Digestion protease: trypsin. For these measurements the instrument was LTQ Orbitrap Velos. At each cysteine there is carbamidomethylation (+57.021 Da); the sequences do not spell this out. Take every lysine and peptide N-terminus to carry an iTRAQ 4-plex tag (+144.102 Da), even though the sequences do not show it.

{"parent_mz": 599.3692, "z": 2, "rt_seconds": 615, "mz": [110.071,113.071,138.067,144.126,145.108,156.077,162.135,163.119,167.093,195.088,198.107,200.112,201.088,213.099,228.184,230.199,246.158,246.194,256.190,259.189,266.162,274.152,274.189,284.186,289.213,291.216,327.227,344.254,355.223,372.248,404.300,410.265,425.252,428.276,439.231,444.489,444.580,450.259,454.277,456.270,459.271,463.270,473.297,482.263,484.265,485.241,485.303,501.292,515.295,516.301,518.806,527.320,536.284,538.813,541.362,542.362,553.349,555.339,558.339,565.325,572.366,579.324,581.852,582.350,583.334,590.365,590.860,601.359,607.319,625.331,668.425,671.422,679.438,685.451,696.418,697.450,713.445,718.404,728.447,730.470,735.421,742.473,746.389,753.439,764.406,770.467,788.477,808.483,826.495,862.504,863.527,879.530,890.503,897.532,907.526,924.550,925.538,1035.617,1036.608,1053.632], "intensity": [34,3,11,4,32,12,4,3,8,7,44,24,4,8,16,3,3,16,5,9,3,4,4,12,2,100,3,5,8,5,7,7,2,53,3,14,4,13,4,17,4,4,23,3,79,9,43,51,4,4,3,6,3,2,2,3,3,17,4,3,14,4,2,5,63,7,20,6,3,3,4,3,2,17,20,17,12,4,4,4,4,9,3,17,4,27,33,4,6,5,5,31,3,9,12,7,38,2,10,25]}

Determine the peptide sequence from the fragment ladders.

Charge 2+ and m/z 599.3692 put the neutral mass of the precursor at 1196.724 Da.

Starting from water plus a proton (19.018), the y series reads from the C-terminus:
y1 291.216: +272.198 = K(+144.10)
y2 428.276: +137.060 = H
y 697.450: +269.174 = a gap (could be L/I + R, in either order)
y 826.495: +129.045 = E
y 897.532: +71.037 = A
What is left from the last y ion to MH+: 300.20 = R with the terminal +144.10

b ladder, read from the N-terminal end, beginning with a proton (1.007):
b2 372.248: +371.241 = a gap (could be A + R, or L/I + N, or Q + V, after taking off the terminal +144.10, in either order)
b3 501.292: +129.044 = E
b5 713.445: +212.153 = a gap (could be L/I + V, in either order)
b6 770.467: +57.022 = G
b7 907.526: +137.059 = H
What remains between the final b ion and the whole peptide (MH+, less water)? 272.19 = K(+144.10)

What the steps support is RAE[gap 212.153]GHK; they leave the rest open.

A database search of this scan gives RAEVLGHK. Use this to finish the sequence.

212.153 = VL (calculated 212.152)
The peptide's calculated mass is 1196.723 Da.

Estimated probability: 0.99
Peaks accounted for:
  110.071 Imm-H
  145.108 intact tag
  167.093 internal GH-CO
  195.088 internal GH
  201.088 internal AE
  274.189 y1-NH3+
  291.216 y1+
  344.254 a2+
  355.223 b2-NH3+
  372.248 b2+
  410.265 y2-H2O+
  428.276 y2+
  473.297 a3+
  484.265 b3-NH3+
  501.292 b3+
  582.350 b4-H2O+
  583.334 b4-NH3+
  590.365 parent-H2O++
  590.860 parent-NH3++
  685.451 a5+
  696.418 b5-NH3+
  697.450 y5+
  713.445 b5+
  742.473 a6+
  753.439 b6-NH3+
  770.467 b6+
  808.483 y6-H2O+
  826.495 y6+
  879.530 a7+
  890.503 b7-NH3+
  897.532 y7+
  907.526 b7+